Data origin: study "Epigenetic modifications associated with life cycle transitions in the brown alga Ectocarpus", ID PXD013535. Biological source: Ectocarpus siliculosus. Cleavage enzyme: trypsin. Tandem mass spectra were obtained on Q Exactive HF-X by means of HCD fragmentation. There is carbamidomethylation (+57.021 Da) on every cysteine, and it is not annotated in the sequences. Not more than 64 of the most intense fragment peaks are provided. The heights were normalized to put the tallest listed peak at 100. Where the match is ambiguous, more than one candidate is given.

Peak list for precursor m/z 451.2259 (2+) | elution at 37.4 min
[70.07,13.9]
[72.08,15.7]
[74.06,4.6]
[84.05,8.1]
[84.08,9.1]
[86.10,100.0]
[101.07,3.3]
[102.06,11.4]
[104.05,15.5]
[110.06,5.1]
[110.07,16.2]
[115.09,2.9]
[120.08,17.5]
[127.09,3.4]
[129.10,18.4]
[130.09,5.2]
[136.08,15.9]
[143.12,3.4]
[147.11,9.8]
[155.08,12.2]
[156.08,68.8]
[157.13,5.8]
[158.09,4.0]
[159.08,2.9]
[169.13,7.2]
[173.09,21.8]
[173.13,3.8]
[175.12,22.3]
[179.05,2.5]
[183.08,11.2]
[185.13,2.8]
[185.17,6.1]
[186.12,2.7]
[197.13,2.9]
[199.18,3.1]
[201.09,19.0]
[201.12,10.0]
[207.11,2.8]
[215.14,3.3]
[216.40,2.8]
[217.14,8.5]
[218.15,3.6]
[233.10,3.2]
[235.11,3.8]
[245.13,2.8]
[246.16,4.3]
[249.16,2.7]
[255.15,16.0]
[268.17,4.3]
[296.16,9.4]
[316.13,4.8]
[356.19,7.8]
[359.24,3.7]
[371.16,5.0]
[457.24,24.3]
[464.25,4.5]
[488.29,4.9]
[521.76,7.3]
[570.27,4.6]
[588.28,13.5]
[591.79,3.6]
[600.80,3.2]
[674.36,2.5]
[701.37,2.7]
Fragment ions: 156.08 (y1 +H); 255.15 (y2 +V); 356.19 (y3 +T); 457.24 (y4 +T); 588.28 (y5 +M); 701.37 (y6 +L); 201.09 (b2 +EA); 570.27 (y5-H2O); 183.08 (b2-H2O); 296.16 (b3-H2O); 102.06 (a1); 173.09 (a2); 157.13 (int. AL-CO); 173.13 (int. TV-CO); 185.13 (int. AL); 201.12 (int. TV); 217.14 (int. LM-CO); 233.10 (int. MT); 245.13 (int. LM); 72.08 (V immonium); 74.06 (T immonium); 84.05 (E-H2O immonium); 86.10 (L/I immonium); 104.05 (M immonium); 110.07 (H immonium)
Sequences that fit:
* EALMTTVH: 99%
Modifications: none; Elemental formula: C38H64N10O13S; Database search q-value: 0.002; Taxon: Ectocarpus siliculosus; Precursor neutral mass: 900.437 Da; Cleavage: one end was not made by the enzyme; Order taken from the database: E1-A2